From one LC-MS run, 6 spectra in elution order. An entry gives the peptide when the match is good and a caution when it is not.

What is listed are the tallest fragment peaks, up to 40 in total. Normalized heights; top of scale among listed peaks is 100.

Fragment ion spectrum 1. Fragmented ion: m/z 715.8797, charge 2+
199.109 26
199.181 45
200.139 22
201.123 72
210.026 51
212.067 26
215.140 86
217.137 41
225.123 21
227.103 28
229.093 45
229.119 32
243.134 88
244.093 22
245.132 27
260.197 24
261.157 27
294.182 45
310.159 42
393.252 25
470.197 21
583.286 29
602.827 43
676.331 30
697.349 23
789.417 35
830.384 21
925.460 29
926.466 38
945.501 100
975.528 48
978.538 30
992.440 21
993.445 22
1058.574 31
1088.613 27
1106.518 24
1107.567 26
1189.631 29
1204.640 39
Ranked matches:
  NNNIDK(bio)IVFK	low
Peak identities: 212.067 -> b2-NH3, 229.093 -> b2, 294.182 -> y2, 393.252 -> y3, 975.528 -> y6, 1088.613 -> y7

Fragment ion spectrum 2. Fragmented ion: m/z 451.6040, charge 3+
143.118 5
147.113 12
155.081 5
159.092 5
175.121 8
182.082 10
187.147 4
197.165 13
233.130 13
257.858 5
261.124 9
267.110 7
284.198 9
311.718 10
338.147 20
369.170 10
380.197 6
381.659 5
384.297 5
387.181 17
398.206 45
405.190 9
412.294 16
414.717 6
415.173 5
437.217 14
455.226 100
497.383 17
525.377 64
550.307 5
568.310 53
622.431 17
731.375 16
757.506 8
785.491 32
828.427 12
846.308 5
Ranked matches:
  KLGILPYLGPD(-h2o)GK	high
Peak identities: 147.113 -> y1, 155.081 -> internal-GP, 233.130 -> internal-PY-CO, 261.124 -> internal-PY, 284.198 -> internal-LGI, 311.718 -> b6²⁺, 380.197 -> y4-H2O, 384.297 -> a4, 398.206 -> y4, 412.294 -> b4, 414.717 -> y8²⁺, 437.217 -> y5-H2O, 455.226 -> y5, 497.383 -> a5, 525.377 -> b5, 568.310 -> y6, 622.431 -> b6, 731.375 -> y7, 785.491 -> b7, 828.427 -> y8

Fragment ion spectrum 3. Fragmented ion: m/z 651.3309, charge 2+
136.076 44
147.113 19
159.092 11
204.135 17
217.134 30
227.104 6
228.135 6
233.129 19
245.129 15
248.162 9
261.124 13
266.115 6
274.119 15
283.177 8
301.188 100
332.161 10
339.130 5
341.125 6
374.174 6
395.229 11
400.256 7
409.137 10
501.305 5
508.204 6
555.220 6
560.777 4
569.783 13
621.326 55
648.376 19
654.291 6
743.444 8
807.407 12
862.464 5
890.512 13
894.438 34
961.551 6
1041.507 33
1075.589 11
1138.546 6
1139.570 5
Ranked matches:
  D(-h2o)WGVDVFTVPGK	high
Peak identities: 147.113 -> y1, 159.092 -> immonium W, 204.135 -> y2, 283.177 -> y3-H2O, 301.188 -> y3, 341.125 -> b3, 400.256 -> y4, 501.305 -> y5, 555.220 -> b5, 648.376 -> y6, 654.291 -> b6, 862.464 -> y8

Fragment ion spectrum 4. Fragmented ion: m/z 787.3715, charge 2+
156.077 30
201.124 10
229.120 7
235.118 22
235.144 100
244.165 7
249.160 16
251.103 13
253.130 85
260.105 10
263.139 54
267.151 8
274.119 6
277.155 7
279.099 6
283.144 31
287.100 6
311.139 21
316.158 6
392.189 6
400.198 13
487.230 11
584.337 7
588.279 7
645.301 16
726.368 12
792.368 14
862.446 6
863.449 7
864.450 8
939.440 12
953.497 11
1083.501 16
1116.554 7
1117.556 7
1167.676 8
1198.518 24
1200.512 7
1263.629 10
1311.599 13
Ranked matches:
  VYLDGSFFGTSFPH	very high
Peak identities: 156.077 -> y1, 201.124 -> internal-LD-CO, 229.120 -> internal-LD, 235.118 -> y2-H2O, 235.144 -> a2, 249.160 -> internal-YL-CO, 253.130 -> y2, 263.139 -> b2, 277.155 -> internal-YL, 400.198 -> y3, 487.230 -> y4, 588.279 -> y5, 645.301 -> y6, 792.368 -> y7, 939.440 -> y8, 1083.501 -> y10, 1198.518 -> y11, 1311.599 -> y12

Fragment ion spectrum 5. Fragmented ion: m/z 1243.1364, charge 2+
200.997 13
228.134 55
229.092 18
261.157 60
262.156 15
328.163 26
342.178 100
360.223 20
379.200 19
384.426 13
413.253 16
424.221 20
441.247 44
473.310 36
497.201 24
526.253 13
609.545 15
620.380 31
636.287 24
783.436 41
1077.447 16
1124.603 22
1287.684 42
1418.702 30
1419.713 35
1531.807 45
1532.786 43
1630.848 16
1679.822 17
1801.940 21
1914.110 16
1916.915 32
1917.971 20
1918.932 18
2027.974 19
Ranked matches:
  INNVQN(deam)GNVIMYNNIYFLVNK	high
Peak identities: 228.134 -> b2, 229.092 -> internal-NN, 261.157 -> y2, 328.163 -> internal-NNV, 342.178 -> b3, 360.223 -> y3, 413.253 -> a4, 424.221 -> b4-NH3, 441.247 -> b4, 473.310 -> y4, 620.380 -> y5, 783.436 -> y6, 1124.603 -> y9, 1287.684 -> y10, 1418.702 -> y11, 1419.713 -> y11 isotope, 1531.807 -> y12, 1630.848 -> y13, 1801.940 -> y15, 2027.974 -> y17-NH3

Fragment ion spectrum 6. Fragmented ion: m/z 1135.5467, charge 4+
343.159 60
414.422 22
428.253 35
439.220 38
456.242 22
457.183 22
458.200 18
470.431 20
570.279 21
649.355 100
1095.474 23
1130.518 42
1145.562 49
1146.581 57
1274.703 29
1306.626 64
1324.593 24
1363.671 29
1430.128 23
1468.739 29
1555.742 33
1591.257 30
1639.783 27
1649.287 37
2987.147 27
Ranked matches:
  LDNITNMDNVINPMNNINIIDNNHHVVC(cam)EEIFEPIYEK via the M+1 peak	low
Peak identities: 343.159 -> b3, 428.253 -> a4, 439.220 -> y3, 456.242 -> b4, 457.183 -> internal-NPMN, 649.355 -> y5, 1130.518 -> b10, 1306.626 -> y21²⁺, 1555.742 -> y12, 1591.257 -> y26²⁺, 1639.783 -> y27-NH3²⁺

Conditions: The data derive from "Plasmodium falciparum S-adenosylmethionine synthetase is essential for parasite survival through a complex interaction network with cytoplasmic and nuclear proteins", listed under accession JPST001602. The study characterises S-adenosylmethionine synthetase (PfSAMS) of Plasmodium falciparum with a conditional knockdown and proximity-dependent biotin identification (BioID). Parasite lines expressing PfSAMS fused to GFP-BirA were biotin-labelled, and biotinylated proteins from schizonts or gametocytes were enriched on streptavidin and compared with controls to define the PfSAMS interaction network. Sample conditions: organism: Plasmodium falciparum; strain: NF54; extract: streptavidin pull-down of biotinylated proteins; method: nanoLC-MS/MS Orbitrap Exploris 480 DDA positive mode. The protease here was trypsin. Precursor fragmentation: HCD.